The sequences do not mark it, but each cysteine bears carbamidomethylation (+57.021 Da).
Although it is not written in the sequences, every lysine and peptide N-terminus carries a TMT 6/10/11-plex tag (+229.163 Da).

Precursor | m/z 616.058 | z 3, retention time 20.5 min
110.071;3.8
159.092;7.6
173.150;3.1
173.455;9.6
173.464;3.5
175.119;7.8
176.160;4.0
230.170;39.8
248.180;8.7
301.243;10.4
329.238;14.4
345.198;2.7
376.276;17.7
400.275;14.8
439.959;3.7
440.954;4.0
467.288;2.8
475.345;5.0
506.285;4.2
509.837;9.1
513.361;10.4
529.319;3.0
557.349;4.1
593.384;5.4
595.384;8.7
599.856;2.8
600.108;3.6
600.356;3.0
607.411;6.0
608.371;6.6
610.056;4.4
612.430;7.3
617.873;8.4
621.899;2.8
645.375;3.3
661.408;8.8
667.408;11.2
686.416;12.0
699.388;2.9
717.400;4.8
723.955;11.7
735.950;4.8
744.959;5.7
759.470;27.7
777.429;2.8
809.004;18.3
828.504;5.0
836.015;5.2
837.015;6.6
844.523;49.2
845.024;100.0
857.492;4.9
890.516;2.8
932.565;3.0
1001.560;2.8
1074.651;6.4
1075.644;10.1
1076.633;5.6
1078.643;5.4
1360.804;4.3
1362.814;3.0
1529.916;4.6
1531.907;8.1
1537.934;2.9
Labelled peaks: 376.276 y1, 475.345 y2, 661.408 y4, 509.837 y5 2+, 617.873 y7 2+, 667.408 y8 2+, 723.955 y9 2+, 759.470 y10 2+, 329.238 b1, 400.275 b2, 513.361 b3, 612.430 b4, 828.504 b6, 593.384 b7 2+, 621.899 b8 2+, 686.416 b9 2+, 735.950 b10 2+, 301.243 a1, 610.056 parent-H2O 3+, 230.170 cleaved tag
Peptide matches: {"VAIVSEKGEVK": "99%"}
Intensity explained: 39%; Bond coverage: 9 of 10; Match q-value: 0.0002; Protein match: Kinesin-like protein KIF1A (KIF1A, Q12756); Species: Homo sapiens

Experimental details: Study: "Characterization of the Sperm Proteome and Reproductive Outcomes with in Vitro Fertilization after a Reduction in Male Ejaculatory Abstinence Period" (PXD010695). Organism: Homo sapiens. Sample conditions: material: sperm from semen; clinical group: normal. The digestion used trypsin. The mass spectrometer used was Orbitrap Fusion, with HCD as the fragmentation method.